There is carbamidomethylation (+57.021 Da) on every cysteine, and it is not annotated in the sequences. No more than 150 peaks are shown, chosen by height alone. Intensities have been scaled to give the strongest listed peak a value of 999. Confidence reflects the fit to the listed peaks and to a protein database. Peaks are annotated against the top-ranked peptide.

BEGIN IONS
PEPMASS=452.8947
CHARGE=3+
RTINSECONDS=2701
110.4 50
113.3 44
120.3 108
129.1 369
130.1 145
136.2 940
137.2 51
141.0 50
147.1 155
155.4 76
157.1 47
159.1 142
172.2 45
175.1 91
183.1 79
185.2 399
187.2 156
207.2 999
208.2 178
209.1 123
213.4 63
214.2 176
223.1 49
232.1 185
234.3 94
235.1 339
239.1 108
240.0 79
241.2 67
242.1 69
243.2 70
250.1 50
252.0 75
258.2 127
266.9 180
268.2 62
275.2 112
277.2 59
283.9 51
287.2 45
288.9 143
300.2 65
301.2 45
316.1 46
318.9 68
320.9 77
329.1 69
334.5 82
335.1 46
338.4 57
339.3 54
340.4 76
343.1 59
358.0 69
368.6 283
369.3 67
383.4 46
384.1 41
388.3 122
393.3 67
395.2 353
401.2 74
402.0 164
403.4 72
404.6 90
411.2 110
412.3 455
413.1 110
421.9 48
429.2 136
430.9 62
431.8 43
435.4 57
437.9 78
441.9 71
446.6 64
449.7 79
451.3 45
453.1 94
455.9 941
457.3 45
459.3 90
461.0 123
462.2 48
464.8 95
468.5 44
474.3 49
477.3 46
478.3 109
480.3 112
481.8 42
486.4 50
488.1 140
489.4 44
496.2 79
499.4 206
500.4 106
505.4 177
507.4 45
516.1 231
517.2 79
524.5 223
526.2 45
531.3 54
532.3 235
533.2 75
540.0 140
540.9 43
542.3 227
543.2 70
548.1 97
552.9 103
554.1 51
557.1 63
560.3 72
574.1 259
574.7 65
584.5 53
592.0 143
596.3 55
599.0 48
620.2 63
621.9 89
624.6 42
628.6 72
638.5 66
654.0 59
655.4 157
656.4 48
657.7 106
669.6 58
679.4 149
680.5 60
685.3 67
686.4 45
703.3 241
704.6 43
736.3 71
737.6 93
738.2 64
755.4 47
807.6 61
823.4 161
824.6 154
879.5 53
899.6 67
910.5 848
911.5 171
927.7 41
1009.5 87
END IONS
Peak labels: y1 +R 175.1; y2 +G 232.1; y3 +Y 395.2; y4 +H 532.3; y4(2+) 266.9; y5 +F 679.4; y6 +G 736.3; y6(2+) 368.6; y7 +S 823.4; y7(2+) 412.3; y8 +S 910.5; y8(2+) 455.9; y9 +V 1009.5; y9(2+) 505.4; b2 +AY 235.1; b11(2+) 592.0; y2-H2O 214.2; a2 207.2; b4-H2O or y11(3+) 429.2; imm(Y) 136.2; y4 isotope 533.2; y5 isotope 680.5; y8 isotope 911.5
Suggested sequence: AYLVSSGFHYGR, very strong
Modified residues: none
Explained intensity: 39%
Cleavages seen: 10 of 11
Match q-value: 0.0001

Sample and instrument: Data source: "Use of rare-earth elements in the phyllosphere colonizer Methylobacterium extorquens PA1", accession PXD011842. Origin (species): Methylorubrum extorquens PA1. Experimental condition: strain: PA1; material: bacterial cells; setting: in planta (Arabidopsis thaliana phyllosphere). The digestion used trypsin. Peptides were fragmented with HCD and the spectra were recorded on Orbitrap Fusion. Fragment tolerance: 0.5 m/z.